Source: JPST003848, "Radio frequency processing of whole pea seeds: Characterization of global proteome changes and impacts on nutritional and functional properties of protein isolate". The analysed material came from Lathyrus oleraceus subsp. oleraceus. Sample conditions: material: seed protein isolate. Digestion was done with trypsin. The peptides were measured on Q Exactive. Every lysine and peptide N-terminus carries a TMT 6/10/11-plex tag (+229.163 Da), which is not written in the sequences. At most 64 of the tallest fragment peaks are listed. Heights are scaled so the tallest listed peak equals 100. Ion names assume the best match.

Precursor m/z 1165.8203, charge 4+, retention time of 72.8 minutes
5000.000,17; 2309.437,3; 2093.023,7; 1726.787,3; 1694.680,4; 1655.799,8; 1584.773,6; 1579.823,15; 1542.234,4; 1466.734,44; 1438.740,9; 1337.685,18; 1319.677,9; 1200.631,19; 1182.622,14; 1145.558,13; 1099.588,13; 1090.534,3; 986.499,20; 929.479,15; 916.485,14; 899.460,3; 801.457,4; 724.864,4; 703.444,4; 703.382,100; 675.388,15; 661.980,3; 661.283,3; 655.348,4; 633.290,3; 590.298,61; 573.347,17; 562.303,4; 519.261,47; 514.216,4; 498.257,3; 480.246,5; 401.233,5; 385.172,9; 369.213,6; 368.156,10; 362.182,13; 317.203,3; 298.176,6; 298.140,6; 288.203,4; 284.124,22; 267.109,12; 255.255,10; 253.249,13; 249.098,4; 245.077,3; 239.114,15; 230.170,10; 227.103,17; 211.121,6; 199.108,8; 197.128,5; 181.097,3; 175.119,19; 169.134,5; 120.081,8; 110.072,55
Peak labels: 110.072: imm(H) | 120.081: imm(F) | 169.134: int(PV-CO) | 175.119: y(1) | 181.097: int(PT-H2O) | 197.128: int(PV) | 199.108: int(PT) | 211.121: int(TH-CO) | 227.103: int(PE) | 230.170: whole tag | 239.114: int(TH) | 245.077: int(DE) | 249.098: int(HE-H2O) | 267.109: int(HE) | 284.124: int(PEG) | 298.140: int(PEA) | 298.176: int(PVT) | 317.203: b(1) | 368.156: int(THE) | 385.172: int(PTAD) | 401.233: y(6)++ | 498.257: int(PEGLT) | 514.216: int(PTADE) | 519.261: b(3) | 562.303: a(4) | 573.347: y(4) | 590.298: b(4) | 661.283: int(PTADEF) | 675.388: a(5) | 703.382: b(5) | 724.864: b(12)-H2O++ | 801.457: y(6) | 899.460: y(7)-NH3 | 916.485: y(7) | 929.479: b(7) | 986.499: b(8) | 1099.588: b(9) | 1145.558: y(9) | 1182.622: b(10)-H2O | 1200.631: b(10) | 1319.677: b(11)-H2O | 1337.685: b(11) | 1438.740: a(12) | 1466.734: b(12) | 1579.823: b(13) | 1584.773: y(13) | 1655.799: y(14) | 2093.023: b(18)
Putative peptide: SSDALPEGLTHELPTADEFQNPVTPEAPINDNDDLDELRR 99%
Mass error: +2.3 ppm
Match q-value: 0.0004
Protein: Ubiquitin-like modifier-activating enzyme 5 (KIW84_051696, A0A9D5ADZ1)
Neutral mass: 4659.252 Da
Order not fixed by the main ion series: S2-D3, P6-E7, P14-E18, F19-E26, P28-D31, N32-D33, L35-D36, E37-R39